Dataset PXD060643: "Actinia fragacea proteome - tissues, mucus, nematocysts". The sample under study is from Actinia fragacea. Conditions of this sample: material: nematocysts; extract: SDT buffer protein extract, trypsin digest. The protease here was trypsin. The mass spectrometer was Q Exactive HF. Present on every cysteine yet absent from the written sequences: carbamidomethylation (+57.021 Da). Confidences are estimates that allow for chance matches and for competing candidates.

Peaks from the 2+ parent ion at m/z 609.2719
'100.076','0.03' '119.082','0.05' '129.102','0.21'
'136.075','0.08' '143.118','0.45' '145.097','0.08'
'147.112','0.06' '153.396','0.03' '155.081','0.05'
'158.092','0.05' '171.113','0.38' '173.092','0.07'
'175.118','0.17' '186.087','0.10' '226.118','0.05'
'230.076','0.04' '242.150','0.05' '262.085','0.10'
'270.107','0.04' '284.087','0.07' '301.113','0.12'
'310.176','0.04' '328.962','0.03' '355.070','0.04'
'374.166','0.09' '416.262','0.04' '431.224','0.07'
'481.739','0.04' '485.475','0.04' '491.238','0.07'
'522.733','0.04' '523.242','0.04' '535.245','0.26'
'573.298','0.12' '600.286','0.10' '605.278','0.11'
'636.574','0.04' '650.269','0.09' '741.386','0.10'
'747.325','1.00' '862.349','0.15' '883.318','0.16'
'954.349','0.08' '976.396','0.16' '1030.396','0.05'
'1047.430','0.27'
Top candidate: AVANDPDSSGER (prob. 0.99)
Molecular formula: C47H76N16O22; Theoretical neutral mass: 1216.5320 Da; Explained intensity: 62%; Bond coverage: 7 of 11; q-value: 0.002; Source protein: Poly [ADP-ribose] polymerase (LOC116301314, A0A6P8IH89); Position in protein: 275-286; Specificity: one end was not made by the enzyme; Order not fixed by the main ion series: A1-V2, S8-E11
Marked peaks:
a2 143.12
y1-17 158.09
b2 171.11
y1 175.12
AN internal 186.09
ND internal 230.08
b3 242.15
AND internal 301.11
y7^2+ 374.17
y5 535.25
y6 650.27
y7 747.33
y8 862.35
y9 976.40
y10-17 1030.40
y10 1047.43